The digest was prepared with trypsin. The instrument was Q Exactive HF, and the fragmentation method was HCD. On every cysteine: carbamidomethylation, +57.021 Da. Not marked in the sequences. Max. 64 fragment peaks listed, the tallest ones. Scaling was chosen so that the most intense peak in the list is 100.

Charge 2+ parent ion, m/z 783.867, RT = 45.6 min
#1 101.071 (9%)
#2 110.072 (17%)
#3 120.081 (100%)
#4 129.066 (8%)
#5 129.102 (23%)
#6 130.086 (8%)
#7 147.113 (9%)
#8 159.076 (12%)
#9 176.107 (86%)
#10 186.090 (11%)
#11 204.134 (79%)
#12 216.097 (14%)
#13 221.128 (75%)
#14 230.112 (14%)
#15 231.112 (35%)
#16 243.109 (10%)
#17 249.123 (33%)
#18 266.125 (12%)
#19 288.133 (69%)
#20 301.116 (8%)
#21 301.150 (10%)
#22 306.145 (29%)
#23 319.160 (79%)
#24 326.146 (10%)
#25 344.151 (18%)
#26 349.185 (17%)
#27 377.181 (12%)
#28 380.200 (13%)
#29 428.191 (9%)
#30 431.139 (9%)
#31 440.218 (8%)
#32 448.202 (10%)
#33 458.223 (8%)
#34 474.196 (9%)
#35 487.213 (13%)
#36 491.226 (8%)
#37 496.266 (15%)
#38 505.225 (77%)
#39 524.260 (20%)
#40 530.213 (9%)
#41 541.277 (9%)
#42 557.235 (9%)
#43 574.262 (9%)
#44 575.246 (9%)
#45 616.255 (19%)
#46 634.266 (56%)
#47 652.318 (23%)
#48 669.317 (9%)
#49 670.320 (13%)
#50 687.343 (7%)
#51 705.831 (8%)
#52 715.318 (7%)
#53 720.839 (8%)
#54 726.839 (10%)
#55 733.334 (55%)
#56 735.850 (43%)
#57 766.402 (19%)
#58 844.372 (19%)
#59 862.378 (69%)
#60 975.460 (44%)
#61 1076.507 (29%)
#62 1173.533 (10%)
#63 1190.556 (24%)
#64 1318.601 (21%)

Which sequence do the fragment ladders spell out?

The precursor appears at m/z 783.867 with charge 2+; its neutral mass is 1565.719 Da.

y ions read from the C-terminal end; the starting point is water plus a proton (19.018):
y1 147.113: +128.095 = K
y2 204.134: +57.021 = G
y3 319.160: +115.026 = tentatively D
y4 448.202: +129.042 = E
y5 505.225: +57.023 = G
y6 634.266: +129.041 = E
y7 733.334: +99.068 = V
y8 862.378: +129.044 = E
y9 975.460: +113.082 = L/I
y10 1076.507: +101.047 = T
y11 1190.556: +114.049 = N
y ion 1318.601: +128.045 = a gap that fits Q, or A + G (order open)
The last y ion falls 248.13 short of MH+, which corresponds to a gap that fits F + T (order open)

Take a proton (1.007) as the start and read the b series from the N-terminus:
b2 249.123: +248.116 = a gap that fits F + T (order open)
b3 306.145: +57.022 = G
b4 377.181: +71.036 = A
b5 491.226: +114.045 = N

What the steps support is (248.116 Da)GANTLEVEGE(115.026 Da)GK; they leave the rest open. Any L could be I.

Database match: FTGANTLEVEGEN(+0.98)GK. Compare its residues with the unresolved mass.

FT weighs 248.116, for the gap of 248.116.
N(+0.98) weighs 115.027, for the gap of 115.026.
The whole peptide comes to 1565.721 Da, against 1565.719 measured.

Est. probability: 99%
Matched peaks:
- Imm-F, 120.081
- y3, 319.160
- y2, 204.134
- y5, 505.225
- a2, 221.128
- b3-H2O, 288.133
- y8, 862.378
- y6, 634.266
- y7, 733.334
- y9, 975.460
- b2-H2O, 231.112
- b2, 249.123
- y10, 1076.507
- b3, 306.145
- y11, 1190.556
- y1-H2O, 129.102
- y13, 1318.601
- y6-H2O, 616.255
- y8-H2O, 844.372
- a4, 349.185
- internal NT, 216.097
- internal TGA, 230.112
- y5-H2O, 487.213
- internal TG, 159.076
- b4, 377.181
- internal GAN, 243.109
- y4, 448.202
- y3-H2O, 301.150
- y11-NH3, 1173.533
- internal GA-CO, 101.071
- y1, 147.113
- b6-H2O, 574.262
- internal EGEN(+0.98), 431.139
- b5-NH3, 474.196
- b6-NH3, 575.246
- internal NTLE, 458.223
- y1-NH3, 130.086
- internal GA, 129.066
- b5, 491.226
- b7-H2O, 687.343
- y7-H2O, 715.318